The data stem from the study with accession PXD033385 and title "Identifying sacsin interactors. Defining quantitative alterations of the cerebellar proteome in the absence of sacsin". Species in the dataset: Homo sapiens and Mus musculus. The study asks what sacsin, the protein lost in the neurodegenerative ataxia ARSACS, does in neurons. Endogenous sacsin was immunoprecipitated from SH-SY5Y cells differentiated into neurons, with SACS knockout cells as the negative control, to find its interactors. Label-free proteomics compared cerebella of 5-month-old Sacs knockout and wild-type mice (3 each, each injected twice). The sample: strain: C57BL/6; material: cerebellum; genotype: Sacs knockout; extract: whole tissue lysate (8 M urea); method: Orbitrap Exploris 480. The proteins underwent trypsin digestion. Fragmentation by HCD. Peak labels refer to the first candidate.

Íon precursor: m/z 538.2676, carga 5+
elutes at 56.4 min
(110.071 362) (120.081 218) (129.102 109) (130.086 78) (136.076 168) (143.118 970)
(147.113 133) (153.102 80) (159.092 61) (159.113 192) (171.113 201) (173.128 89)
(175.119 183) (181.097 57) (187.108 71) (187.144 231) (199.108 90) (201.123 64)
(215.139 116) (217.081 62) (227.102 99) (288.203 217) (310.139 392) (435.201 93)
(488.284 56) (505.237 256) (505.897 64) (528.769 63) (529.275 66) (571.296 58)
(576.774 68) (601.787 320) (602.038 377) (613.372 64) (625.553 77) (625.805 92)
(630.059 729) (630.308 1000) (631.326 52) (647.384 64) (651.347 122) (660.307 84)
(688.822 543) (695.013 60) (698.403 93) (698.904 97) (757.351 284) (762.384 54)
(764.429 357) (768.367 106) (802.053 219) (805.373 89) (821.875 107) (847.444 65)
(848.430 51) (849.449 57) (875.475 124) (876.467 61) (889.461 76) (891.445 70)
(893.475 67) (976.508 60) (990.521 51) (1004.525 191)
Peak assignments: 175.119: y1, 435.201: y3, 660.307: y10++, 688.822: y11++, 757.351: y12++, 505.237: y12+++, 821.875: y13++, 768.367: y18+++, 802.053: y19+++, 171.113: b2, 153.102: b2-H2O, 143.118: a2, 110.071: imm. H, 136.076: imm. Y, 159.092: imm. W
Call: GLLTIRYPMEHGVVRDWNDMER - 0.90
Molecular formula: C117H183N35O34S2
Explained intensity: 34%
Bonds covered: 9 of 21
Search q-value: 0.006
Neutral mass: 2686.302 Da
Order taken from the database: G1-L2, I5-M9, V13-D19, M20-E21